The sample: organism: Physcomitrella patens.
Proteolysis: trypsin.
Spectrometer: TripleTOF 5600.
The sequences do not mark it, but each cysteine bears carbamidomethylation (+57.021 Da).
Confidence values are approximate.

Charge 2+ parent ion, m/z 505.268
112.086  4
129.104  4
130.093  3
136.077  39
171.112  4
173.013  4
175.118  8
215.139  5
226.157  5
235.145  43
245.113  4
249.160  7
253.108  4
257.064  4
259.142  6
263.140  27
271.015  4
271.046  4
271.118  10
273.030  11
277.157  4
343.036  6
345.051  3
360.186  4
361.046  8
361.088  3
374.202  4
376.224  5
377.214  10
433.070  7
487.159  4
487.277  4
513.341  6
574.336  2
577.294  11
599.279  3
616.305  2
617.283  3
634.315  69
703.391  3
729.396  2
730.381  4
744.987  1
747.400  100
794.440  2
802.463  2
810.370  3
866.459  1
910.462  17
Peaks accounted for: 175.118: y1 | 377.214: y3 | 577.294: y5 | 634.315: y6 | 747.400: y7 | 374.202: y7 2+ | 910.462: y8 | 263.140: b2 | 376.224: b3 | 259.142: y2-NH3 | 360.186: y3-NH3 | 616.305: y6-H2O | 617.283: y6-NH3 | 729.396: y7-H2O | 235.145: a2 | 171.112: internal LG | 249.160: internal YL-CO | 277.157: internal YL | 112.086: imm. R-NH3 | 136.077: imm. Y
Leading candidate: VYLGAETTR
Confidence: secure
Next best: -
Modified residues: none
Matched intensity: 75%
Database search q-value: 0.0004
Neutral mass: 1008.521 Da
Order taken from the database: A5-E6